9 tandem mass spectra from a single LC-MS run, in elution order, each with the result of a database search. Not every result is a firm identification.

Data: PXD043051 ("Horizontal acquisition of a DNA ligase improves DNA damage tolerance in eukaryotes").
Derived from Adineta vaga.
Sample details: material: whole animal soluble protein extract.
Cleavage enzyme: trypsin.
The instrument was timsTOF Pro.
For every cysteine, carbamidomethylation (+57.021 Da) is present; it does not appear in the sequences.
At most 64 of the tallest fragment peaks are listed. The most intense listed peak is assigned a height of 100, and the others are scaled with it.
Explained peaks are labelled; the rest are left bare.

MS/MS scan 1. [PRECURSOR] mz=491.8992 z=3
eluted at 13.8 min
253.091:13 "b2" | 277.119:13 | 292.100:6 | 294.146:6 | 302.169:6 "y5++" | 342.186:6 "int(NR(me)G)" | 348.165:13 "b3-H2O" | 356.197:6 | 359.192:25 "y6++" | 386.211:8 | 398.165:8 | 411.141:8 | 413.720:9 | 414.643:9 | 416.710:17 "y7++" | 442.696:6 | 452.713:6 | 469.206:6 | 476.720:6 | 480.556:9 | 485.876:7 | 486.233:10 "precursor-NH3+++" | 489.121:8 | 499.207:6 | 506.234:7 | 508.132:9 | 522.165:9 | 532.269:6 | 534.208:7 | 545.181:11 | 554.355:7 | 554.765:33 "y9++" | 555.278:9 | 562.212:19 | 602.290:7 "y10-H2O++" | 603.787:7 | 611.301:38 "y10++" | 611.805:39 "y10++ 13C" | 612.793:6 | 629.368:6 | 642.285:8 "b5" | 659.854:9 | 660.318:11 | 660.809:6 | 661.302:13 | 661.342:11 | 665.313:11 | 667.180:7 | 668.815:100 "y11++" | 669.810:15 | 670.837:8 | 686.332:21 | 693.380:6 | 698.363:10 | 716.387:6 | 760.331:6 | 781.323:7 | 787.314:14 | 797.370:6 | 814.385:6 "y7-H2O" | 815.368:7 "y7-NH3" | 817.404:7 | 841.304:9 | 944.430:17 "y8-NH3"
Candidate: HDLFEDNSNR(me)GR - tentative or HDLFED(me)NSNRGR - speculative

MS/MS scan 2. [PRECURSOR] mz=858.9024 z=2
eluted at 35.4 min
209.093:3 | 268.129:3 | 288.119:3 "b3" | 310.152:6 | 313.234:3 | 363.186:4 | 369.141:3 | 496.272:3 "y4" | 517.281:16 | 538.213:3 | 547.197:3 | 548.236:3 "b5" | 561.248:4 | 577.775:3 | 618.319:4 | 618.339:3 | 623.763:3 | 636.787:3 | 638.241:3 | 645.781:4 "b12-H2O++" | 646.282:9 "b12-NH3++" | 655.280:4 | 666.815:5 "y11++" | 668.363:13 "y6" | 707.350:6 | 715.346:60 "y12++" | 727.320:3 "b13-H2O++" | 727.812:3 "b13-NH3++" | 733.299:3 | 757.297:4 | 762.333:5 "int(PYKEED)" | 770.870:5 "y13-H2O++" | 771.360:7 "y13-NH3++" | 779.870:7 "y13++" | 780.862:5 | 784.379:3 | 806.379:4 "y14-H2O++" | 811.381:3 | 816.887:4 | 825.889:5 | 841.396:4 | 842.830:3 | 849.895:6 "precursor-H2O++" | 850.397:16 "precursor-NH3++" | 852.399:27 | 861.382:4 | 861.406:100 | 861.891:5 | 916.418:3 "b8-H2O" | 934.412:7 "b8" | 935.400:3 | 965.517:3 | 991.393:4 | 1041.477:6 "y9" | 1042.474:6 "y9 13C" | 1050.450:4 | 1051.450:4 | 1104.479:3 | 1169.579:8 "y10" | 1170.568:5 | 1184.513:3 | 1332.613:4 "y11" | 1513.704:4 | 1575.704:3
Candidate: SAEPYKEEDATSYVK - firm
Calculated mass: 1715.7890 Da; Stretches of unproven order: S1-A2, A10-T11, S12-K15

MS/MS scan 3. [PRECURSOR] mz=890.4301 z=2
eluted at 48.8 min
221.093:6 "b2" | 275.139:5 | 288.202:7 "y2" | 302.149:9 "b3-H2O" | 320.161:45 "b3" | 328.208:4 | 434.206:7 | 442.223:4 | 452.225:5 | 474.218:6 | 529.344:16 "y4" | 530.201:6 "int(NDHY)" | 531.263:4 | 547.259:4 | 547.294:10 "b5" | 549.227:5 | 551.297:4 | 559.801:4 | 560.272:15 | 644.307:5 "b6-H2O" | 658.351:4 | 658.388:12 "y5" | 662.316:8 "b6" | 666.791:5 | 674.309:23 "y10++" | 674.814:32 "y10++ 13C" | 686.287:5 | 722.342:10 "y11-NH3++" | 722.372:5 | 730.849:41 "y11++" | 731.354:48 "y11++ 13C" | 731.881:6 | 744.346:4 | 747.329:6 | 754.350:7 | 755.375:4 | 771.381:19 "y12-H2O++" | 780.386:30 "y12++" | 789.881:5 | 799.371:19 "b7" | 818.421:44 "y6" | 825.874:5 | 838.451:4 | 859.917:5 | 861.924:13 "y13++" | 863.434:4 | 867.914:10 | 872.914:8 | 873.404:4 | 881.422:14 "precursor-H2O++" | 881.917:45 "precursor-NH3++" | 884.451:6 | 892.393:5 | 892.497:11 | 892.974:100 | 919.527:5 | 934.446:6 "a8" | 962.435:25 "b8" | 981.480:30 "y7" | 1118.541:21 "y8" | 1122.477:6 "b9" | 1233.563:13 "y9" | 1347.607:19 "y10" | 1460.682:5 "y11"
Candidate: GYVLNDHYCEQIIR - firm
Calculated mass: 1778.8410 Da; Stretches of unproven order: Q11-I12, I13-R14

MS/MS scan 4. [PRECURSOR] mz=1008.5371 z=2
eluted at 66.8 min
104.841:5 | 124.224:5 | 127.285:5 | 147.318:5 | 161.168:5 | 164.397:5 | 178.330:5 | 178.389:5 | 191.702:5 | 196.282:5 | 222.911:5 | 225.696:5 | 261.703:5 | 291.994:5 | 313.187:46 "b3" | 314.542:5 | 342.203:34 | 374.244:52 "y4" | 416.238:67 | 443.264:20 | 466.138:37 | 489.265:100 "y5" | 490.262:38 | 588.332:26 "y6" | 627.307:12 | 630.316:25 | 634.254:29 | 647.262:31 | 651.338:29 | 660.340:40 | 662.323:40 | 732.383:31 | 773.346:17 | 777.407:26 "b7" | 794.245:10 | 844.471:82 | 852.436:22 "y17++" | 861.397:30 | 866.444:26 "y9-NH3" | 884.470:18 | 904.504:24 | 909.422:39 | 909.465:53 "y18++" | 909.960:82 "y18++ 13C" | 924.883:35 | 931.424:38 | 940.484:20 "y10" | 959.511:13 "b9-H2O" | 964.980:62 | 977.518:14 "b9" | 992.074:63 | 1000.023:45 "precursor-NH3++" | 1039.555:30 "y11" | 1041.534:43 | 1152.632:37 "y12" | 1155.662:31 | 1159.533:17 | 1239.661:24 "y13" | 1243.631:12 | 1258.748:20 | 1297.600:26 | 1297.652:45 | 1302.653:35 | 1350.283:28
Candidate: VVNMGYLSIVGSHAVN(deam)GVAK - good
Calculated mass: 2015.0510 Da; Stretches of unproven order: M4-L7, G11-A14, G17-K20

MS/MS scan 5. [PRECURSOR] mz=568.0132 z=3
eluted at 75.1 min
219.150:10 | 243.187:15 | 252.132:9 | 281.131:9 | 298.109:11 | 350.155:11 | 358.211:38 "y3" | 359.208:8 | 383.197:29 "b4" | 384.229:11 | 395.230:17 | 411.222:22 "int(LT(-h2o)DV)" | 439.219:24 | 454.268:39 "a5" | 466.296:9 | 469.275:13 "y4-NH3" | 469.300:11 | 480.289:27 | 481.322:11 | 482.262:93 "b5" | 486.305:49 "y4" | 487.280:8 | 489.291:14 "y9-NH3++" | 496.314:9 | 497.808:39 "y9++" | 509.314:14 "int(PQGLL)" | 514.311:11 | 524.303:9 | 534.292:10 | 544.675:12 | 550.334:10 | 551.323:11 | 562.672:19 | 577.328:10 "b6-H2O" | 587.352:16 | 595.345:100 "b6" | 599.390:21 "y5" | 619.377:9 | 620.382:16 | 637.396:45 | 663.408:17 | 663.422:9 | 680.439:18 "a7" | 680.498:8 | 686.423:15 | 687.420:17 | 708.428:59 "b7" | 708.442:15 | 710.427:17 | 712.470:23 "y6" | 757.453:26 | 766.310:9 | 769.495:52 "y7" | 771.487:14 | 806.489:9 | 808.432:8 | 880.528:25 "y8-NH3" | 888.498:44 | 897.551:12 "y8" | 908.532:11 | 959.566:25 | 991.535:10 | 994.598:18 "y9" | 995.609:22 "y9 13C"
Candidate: ALT(-h2o)DVLLPQGLLKPNK - tentative or ALTD(-h2o)VLLPQGLLKPNK - speculative

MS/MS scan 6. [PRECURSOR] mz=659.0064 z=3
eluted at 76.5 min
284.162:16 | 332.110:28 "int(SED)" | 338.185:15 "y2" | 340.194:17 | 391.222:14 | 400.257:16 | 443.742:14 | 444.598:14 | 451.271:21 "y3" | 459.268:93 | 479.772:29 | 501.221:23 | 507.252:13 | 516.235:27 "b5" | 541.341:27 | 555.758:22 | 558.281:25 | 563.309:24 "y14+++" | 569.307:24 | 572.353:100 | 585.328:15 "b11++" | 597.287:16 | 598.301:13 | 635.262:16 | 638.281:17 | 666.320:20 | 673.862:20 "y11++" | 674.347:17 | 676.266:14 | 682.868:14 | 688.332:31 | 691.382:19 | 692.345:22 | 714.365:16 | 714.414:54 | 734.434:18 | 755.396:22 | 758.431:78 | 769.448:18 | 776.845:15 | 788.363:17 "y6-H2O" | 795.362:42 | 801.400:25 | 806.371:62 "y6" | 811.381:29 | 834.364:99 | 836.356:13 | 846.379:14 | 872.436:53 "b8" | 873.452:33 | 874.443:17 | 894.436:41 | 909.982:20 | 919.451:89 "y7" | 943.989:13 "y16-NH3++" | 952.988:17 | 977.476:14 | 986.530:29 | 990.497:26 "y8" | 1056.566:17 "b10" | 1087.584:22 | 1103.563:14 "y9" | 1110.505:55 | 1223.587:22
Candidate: ASEDILKDIALN(-nh3)EELYR - fair

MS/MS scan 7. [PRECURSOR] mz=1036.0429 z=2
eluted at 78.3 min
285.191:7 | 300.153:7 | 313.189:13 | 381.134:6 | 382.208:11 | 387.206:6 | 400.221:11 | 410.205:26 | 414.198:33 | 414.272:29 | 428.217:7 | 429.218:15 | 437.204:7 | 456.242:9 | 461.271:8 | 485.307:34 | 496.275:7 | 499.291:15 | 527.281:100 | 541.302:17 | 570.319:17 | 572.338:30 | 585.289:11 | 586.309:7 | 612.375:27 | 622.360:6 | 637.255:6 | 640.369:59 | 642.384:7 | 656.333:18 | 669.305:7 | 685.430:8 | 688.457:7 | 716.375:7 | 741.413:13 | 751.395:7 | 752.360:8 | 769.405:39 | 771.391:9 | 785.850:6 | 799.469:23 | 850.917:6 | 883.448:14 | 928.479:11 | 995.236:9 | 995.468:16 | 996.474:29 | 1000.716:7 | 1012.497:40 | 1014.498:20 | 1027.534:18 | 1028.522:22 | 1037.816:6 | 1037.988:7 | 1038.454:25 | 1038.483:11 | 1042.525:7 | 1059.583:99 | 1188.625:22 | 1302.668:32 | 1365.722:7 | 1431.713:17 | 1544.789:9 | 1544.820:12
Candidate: unidentified

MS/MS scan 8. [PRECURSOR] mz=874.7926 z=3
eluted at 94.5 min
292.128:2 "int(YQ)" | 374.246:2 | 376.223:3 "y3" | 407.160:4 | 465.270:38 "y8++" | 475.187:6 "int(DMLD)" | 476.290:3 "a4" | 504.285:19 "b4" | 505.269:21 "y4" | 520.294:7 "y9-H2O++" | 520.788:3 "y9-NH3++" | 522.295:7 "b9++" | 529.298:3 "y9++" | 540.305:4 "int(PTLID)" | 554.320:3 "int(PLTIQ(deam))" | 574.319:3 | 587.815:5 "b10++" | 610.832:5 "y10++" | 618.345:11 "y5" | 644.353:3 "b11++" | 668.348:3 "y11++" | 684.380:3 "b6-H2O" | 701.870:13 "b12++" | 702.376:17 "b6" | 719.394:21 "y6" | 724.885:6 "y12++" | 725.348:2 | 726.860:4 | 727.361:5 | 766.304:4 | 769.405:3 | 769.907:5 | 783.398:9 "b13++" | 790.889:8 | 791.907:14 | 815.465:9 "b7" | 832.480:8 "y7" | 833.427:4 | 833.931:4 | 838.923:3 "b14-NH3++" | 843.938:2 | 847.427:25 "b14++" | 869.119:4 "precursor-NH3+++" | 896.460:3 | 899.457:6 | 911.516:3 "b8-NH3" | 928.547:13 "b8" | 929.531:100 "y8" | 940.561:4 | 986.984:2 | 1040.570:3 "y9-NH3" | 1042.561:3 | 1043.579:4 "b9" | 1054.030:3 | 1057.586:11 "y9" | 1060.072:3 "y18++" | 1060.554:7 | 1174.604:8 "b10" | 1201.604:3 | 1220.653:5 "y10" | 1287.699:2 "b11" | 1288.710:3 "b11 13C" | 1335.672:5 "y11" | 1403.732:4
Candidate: FKDIPTLIDMLDYQPLTIQ(deam)QTK - fair or FKDIPTLIDMLDYQPLTIQQ(deam)TK - speculative

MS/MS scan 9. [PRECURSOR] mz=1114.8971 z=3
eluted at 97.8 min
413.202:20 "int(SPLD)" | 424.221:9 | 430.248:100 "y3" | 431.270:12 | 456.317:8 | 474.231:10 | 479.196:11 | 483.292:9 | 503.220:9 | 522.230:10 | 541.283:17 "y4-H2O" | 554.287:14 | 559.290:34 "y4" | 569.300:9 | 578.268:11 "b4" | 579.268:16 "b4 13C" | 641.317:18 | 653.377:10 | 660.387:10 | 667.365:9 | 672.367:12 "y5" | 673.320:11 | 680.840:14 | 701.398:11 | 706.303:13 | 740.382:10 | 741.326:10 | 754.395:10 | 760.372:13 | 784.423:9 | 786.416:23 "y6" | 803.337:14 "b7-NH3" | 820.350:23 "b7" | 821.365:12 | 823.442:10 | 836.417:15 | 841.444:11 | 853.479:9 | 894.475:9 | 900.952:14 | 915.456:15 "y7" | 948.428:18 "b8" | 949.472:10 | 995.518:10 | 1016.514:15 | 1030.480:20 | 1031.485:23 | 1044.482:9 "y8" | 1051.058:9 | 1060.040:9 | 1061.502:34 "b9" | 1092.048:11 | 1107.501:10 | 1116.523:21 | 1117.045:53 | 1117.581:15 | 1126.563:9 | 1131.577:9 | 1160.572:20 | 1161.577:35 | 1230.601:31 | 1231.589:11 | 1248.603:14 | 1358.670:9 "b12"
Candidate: VYWENGAQIISPLDAQIAQSIEENLEPWK picked at isotope +1 - fair